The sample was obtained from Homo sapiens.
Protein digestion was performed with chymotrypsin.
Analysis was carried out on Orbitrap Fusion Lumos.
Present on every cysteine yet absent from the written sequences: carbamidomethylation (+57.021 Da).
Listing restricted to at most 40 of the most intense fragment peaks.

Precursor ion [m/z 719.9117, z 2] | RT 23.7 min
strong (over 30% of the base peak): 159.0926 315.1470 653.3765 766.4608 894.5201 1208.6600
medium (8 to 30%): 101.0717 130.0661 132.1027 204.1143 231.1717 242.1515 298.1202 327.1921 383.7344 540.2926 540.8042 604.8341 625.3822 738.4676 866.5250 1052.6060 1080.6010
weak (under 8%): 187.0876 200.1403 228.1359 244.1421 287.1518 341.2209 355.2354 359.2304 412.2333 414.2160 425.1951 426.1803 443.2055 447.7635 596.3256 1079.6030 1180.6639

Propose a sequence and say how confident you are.
RSPAQILQWQVL [almost certain]

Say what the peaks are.
132.1027 y1
231.1717 y2
359.2304 y3
244.1421 b2
412.2333 b4
540.2926 b5
653.3765 b6
327.1921 b6 2+
766.4608 b7
383.7344 b7 2+
894.5201 b8
447.7635 b8 2+
1080.6010 b9
540.8042 b9 2+
1208.6600 b10
604.8341 b10 2+
341.2209 y3-H2O
596.3256 b10-NH3 2+
625.3822 a6
738.4676 a7
866.5250 a8
1052.6060 a9
1180.6639 a10
200.1403 internal-QV-CO
228.1359 internal-QV
242.1515 internal-QI
287.1518 internal-QW-CO
315.1470 internal-QW
355.2354 internal-QIL
414.2160 internal-WQV
443.2055 internal-QWQ
101.0717 immonium Q
159.0926 immonium W

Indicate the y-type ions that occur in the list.
y1, y2 and y3.

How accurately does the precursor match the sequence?
Theoretical m/z = 719.9119, thus error = -0.3 ppm.

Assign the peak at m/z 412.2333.
The m/z 412.2333 peak is b4, meaning the first 4 residues (RSPA), charge 1+.